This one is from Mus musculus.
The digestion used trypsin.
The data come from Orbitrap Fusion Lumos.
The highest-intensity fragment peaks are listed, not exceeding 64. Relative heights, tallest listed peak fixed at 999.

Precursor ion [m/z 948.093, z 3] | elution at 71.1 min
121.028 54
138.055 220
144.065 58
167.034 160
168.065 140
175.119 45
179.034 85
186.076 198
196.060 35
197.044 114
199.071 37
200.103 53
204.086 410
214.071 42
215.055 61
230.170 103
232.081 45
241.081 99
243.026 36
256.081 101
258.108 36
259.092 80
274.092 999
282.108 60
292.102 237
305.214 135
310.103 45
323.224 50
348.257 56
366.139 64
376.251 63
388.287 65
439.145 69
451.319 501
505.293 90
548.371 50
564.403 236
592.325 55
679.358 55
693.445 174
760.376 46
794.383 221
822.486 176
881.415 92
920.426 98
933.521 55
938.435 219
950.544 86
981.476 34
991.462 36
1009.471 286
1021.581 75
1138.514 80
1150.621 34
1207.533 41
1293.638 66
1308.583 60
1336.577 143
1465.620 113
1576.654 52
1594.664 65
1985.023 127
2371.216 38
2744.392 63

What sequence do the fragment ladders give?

The uncharged mass of the precursor at m/z 948.093 (3+) is 2841.257 Da.

The y series is read from the C-terminus and starts from water plus a proton (19.018):
y1 451.319: +432.301 = K(+304.21)
y2 564.403: +113.084 = L/I
y3 693.445: +129.042 = E
y4 822.486: +129.041 = E
y5 950.544: +128.058 = Q
y6 1021.581: +71.037 = A
y7 1150.621: +129.040 = E
Spacing between the final y ion and MH+: 1691.64 = an unassigned stretch

Reading the b ions from the N-terminus, with a proton (1.007) as the start:
b1 376.251: +375.244 = A with the terminal +304.21
b2 505.293: +129.042 = E
b3 592.325: +87.032 = S
b4 679.358: +87.033 = S
b5 794.383: +115.025 = D
b6 881.415: +87.032 = S
b7 938.435: +57.020 = G
b8 1009.471: +71.036 = A
b9 1138.514: +129.043 = E

Given the precursor mass, the b ion at 1138.514 and the y ion at 1150.621 break bonds that are 554.14 apart: an unassigned stretch

Putting the steps together: (+304.21)-AESSDSGAE<gap 554.14>EAQEELK(+304.21). This is not a full sequence. I and L are not distinguished.

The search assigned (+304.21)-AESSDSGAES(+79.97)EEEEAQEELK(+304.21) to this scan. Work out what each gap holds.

554.14: S(+79.97)EEE, 554.126 by calculation
Calculated mass 2841.257 Da; observed 2841.257 Da.

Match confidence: 99%
Interpreted peaks: 200.103 = int. AQ; 241.081 = int. EE-H2O; 258.108 = int. QE; 259.092 = int. EE; 305.214 = whole tag; 348.257 = a1; 376.251 = b1; 451.319 = y1; 505.293 = b2; 564.403 = y2; 592.325 = b3; 679.358 = b4; 693.445 = y3; 760.376 = y10-H2O++; 794.383 = b5; 822.486 = y4; 881.415 = b6; 920.426 = b7-H2O; 933.521 = y5-NH3; 938.435 = b7; 950.544 = y5; 981.476 = a8; 991.462 = b8-H2O; 1009.471 = b8; 1021.581 = y6; 1138.514 = b9; 1150.621 = y7; 1207.533 = b10-H3PO4; 1336.577 = b11-H3PO4; 1465.620 = b12-H3PO4; 1594.664 = b13-H3PO4